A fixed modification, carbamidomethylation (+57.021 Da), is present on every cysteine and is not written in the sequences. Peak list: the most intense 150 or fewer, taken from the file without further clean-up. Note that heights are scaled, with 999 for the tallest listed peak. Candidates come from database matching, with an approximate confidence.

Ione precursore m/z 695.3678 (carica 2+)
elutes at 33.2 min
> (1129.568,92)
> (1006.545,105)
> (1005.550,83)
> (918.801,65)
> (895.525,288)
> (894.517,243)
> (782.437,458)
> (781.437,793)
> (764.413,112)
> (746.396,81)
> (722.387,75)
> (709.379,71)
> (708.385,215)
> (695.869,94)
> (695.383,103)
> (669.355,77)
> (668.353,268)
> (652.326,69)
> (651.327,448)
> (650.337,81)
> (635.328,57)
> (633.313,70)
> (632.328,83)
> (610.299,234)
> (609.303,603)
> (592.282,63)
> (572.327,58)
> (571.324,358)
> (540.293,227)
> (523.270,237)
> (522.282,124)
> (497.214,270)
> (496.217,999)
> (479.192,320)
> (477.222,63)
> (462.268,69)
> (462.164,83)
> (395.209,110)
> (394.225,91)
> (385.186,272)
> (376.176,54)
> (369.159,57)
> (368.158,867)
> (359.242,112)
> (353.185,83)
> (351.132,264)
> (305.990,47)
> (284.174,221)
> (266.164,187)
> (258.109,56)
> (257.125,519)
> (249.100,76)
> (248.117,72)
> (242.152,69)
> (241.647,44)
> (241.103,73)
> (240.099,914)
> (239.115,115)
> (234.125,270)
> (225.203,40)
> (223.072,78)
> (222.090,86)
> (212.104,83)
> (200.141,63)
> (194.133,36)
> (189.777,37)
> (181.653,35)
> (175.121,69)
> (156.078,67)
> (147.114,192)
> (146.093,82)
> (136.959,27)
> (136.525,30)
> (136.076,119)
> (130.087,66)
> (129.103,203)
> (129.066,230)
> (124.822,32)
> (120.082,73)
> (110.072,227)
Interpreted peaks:
y1 +K	147.114
y2 +H	284.174
y4 +QQ	540.293
y5 +Q	668.353
y6 +L	781.437
y7 +L	894.517
b2 +(pyro)-QQ	240.099
b3 +Q	368.158
b4 +Q	496.217
b5 +L	609.303
b6 +L	722.387
y1-H2O	129.103
y1-NH3	130.087
y2-H2O	266.164
y3-H2O	394.225
y3-NH3	395.209
y4-H2O	522.282
y4-NH3	523.270
y5-NH3	651.327
y6-NH3	764.413
y8-NH3	1005.550
b2-H2O	222.090
b2-NH3	223.072
b3-NH3	351.132
b4-NH3	479.192
a2	212.104
int(QL)	242.152
int(QQ)	257.125
int(QQQ)	385.186
immonium H	110.072
b2 13C	241.103
b3 13C	369.159
y5-NH3 13C	652.326
y5 13C	669.355
y6 13C	782.437
Likeliest peptide: (pyro)-QQQQLLQQQHK [possible, 50%] / (pyro)-QQQQLIQQQHK [possible, 50%]
Leucine and isoleucine cannot be told apart here.
Observed mass: 1388.721 Da

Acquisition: Source organism: Homo sapiens. Proteins were subjected to digestion with trypsin. Fragmentation: HCD.